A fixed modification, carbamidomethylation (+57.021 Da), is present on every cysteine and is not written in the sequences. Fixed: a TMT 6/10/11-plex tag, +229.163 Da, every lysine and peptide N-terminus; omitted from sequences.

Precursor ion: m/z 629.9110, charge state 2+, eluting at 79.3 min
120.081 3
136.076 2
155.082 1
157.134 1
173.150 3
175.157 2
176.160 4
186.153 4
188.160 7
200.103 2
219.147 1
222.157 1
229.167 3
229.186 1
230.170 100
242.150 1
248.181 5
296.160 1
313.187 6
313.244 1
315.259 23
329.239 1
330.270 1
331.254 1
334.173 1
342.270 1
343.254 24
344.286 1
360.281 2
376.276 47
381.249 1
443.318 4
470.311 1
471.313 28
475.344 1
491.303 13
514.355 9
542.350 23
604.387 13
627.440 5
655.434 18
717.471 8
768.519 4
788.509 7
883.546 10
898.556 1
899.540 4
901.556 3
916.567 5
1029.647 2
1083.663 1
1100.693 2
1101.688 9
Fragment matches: 376.276 is y1 +K; 491.303 is y2 +D; 604.387 is y3 +L; 717.471 is y4 +L; 788.509 is y5 +A; 916.567 is y6 +Q; 343.254 is b1 +I; 471.313 is b2 +Q; 542.350 is b3 +A; 655.434 is b4 +L; 768.519 is b5 +L; 883.546 is b6 +D; 898.556 is y6-H2O; 899.540 is y6-NH3; 315.259 is a1; 443.318 is a2; 514.355 is a3; 627.440 is a4; 200.103 is internal-QA; 313.187 is internal-QAL; 230.170 is intact tag
Peptide call: IQALLDK
Reliability: confident, 99%
Other candidates: none in contention
Modified residues: only the fixed ones
Formula: C52[13C]8H105N11[15N]2O15
Mass error: +1.0 ppm
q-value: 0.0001
Residues whose order the peaks leave open: none

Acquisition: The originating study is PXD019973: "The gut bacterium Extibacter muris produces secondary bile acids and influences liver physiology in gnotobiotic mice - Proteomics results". The sample originates from Mus musculus. Conditions of this sample: material: liver. Enzymatic digestion was performed using trypsin. Source instrument: Q Exactive HF.